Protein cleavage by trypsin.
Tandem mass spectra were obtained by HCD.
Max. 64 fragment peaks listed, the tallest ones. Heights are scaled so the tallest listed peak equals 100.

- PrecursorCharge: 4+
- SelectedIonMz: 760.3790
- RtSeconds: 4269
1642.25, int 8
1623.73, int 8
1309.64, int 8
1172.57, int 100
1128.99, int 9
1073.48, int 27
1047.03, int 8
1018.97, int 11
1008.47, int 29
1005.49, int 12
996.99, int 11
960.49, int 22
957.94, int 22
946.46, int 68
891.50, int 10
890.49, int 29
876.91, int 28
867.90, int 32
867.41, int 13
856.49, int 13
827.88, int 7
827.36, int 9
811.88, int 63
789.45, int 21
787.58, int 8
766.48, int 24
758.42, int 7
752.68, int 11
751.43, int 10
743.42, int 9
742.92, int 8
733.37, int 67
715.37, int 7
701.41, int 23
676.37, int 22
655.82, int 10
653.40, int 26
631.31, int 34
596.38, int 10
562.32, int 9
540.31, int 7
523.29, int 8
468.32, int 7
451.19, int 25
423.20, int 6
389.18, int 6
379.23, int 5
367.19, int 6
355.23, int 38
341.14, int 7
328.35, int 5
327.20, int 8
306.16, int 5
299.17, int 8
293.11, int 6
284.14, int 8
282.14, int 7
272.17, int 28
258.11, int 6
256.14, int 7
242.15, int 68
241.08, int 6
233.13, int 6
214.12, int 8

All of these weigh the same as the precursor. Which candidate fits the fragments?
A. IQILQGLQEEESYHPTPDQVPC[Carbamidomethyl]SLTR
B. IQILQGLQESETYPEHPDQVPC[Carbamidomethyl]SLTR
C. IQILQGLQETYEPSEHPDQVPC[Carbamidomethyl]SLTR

Best fit: C
Matched b and y ions by option: 11 for A, 12 for B and 14 for C.

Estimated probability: 0.99
Peak assignments: b2+ at 242.15 | int QE at 258.11 | int YE at 293.11 | b3+ at 355.23 | y6++ at 367.19 | int PSEH at 451.19 | b4+ at 468.32 | b5+ at 596.38 | b6+ at 653.40 | y6-H2O+ at 715.37 | y6+ at 733.37 | b7+ at 766.48 | y14++ at 811.88 | y15-H2O++ at 867.41 | y15-NH3++ at 867.90 | y16++ at 957.94 | y8+ at 960.49 | y17++ at 1008.47 | y10+ at 1172.57 | y11+ at 1309.64